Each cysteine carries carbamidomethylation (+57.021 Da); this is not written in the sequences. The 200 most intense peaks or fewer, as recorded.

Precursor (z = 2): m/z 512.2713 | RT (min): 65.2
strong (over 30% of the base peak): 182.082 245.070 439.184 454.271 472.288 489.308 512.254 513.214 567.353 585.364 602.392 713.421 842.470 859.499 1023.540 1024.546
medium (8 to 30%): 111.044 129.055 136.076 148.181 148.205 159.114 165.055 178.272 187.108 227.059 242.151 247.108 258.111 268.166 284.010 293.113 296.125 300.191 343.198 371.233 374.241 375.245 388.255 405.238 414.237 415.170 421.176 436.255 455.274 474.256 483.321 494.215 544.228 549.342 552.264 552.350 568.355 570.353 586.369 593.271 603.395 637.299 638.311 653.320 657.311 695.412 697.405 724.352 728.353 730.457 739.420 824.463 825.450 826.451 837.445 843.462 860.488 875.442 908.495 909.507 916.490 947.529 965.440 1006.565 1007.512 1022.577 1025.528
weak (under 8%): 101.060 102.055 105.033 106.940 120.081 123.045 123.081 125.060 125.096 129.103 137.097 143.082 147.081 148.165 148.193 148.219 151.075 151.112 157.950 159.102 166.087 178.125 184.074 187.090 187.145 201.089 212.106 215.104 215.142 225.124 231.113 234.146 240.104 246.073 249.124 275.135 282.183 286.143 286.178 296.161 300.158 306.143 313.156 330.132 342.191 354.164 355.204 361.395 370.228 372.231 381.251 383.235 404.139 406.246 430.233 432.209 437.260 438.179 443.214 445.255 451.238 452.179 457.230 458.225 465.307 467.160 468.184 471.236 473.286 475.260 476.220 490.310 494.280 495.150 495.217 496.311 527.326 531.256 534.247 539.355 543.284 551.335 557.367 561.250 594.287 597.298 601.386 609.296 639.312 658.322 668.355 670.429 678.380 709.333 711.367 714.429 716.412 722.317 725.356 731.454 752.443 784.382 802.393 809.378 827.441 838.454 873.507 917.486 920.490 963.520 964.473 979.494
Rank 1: SVIATIQEY (prob. 0.99)
Calculated mass: 1022.5284 Da
Precursor error: -0.4 ppm
Protein match: Nesprin-3 (SYNE3, Q6ZMZ3)
Residues: 415-423
Neutral mass: 1022.528 Da
Order taken from the database: none
Identified fragments: y1 (182.082); y3 (439.184); y4 (552.264); y5 (653.320); y6 (724.352); y7 (837.445); z5 (637.299); z8 (920.490); b2 (187.108); b3 (300.191); b4 (371.233); b5 (472.288); b6 (585.364); b7 (713.421); b8 (842.470); c4 (388.255); c5 (489.308); c6 (602.392); c7 (730.457); c8 (859.499); y2-H2O (293.113); y3-H2O (421.176); b3-H2O (282.183); b5-H2O (454.271); b6-H2O (567.353); b7-H2O (695.412); b8-H2O (824.463); b8-NH3 (825.450); c6-H (601.386); a2 (159.114); a6 (557.367); prec (1023.540); int TI-CO (187.145); int TI (215.142); int IQ (242.151); int QE (258.111); int IAT-H2O (268.166); int IAT (286.178); int TIQ (343.198); int ATIQ (414.237); imm. E (102.055); imm. Y (136.076); b5-H2O+i (455.274); c5+i (490.310); b6-H2O+i (568.355); b6+i (586.369); c6+i (603.395); b7+i (714.429); y6+i (725.356); c7+i (731.454); y7+i (838.454); prec+i (1024.546)
Probable co-eluting peptide: DVAEEIANY (2+, m/z 512.23): b2 (215.104); b3 (286.143); y2 (296.125); b5 (544.228); b6 (657.311); b7 (728.353)

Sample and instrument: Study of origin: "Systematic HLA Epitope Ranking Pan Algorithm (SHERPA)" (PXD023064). Sampled organism(s): Homo sapiens. No protease was added before measurement. MS instrument: Orbitrap Fusion Lumos | fragmentation: EThcD.